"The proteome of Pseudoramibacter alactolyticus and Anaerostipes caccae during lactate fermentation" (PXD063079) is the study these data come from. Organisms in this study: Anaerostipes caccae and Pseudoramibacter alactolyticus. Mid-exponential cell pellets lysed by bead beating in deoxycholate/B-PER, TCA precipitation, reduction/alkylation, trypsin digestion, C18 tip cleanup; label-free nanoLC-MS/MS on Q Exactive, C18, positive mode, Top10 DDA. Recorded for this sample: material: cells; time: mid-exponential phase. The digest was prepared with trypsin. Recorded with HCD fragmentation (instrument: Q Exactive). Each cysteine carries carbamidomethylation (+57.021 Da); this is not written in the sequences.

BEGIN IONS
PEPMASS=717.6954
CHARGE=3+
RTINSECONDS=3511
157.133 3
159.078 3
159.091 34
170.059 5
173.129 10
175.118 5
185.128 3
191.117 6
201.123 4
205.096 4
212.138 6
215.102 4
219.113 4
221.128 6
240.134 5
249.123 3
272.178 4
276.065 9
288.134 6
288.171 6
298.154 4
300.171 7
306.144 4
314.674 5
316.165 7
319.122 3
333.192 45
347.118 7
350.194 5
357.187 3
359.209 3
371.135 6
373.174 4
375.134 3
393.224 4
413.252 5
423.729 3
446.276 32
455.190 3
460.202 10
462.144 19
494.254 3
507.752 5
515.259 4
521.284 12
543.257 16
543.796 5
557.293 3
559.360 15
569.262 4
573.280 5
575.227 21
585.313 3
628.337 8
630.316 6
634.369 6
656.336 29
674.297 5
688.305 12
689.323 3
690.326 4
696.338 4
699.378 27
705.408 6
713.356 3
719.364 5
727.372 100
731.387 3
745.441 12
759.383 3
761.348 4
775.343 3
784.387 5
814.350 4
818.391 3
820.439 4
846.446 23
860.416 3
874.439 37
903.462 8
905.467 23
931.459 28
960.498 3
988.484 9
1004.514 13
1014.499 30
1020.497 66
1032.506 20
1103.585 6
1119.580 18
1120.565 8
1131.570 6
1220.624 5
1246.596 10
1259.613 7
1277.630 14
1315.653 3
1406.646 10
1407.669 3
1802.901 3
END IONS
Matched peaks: {"333.19": "y2+ +WK", "446.28": "y3+ +L", "559.36": "y4+ +L", "745.44": "y5+ +W", "905.47": "y6+ +C", "1020.50": "y7+ +D", "1119.58": "y8+ +V", "1220.62": "y9+ +T", "1277.63": "y10+ +G", "357.19": "b3+ +AER", "543.26": "b5+ +GE", "656.34": "b6+ +L", "727.37": "b7+ +A", "874.44": "b8+ +F", "931.46": "b9+ +G", "1032.51": "b10+ +T", "1131.57": "b11+ +V", "1246.60": "b12+ +D", "1406.65": "b13+ +C", "316.17": "y2-NH3+", "1259.61": "y10-H2O+", "630.32": "y10-H2O++", "1407.67": "y11-NH3+", "1014.50": "b10-H2O+", "507.75": "b10-H2O++", "557.29": "b11-H2O++", "515.26": "a5+", "628.34": "a6+", "699.38": "a7+", "846.45": "a8+", "903.46": "a9+", "1004.51": "a10+", "1103.59": "a11+", "157.13": "internal-LA-CO", "159.08": "internal-GT", "173.13": "internal-TV-CO", "185.13": "internal-LA", "191.12": "internal-AF-CO", "201.12": "internal-TV", "205.10": "internal-FG", "215.10": "internal-VD", "219.11": "internal-AF", "276.07": "internal-DC", "288.13": "internal-FGT-H2O", "300.17": "internal-WL", "306.14": "internal-FGT", "319.12": "internal-CW-CO", "347.12": "internal-CW", "373.17": "internal-GTVD", "375.13": "internal-VDC", "413.25": "internal-WLL", "460.20": "internal-CWL", "462.14": "internal-DCW", "575.23": "internal-DCWL", "159.09": "imm(W)"}
Putative peptide: AERGELAFGTVDCWLLWK
Confidence: almost certain, 99%
Modifications: only the fixed ones
Formula: C99H147N25O27S
Calculated mass: 2150.0619 Da
Error: +1.1 ppm
Matched intensity: 80%
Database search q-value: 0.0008
Residues whose order the peaks leave open: A1-R3, G4-E5, W17-K18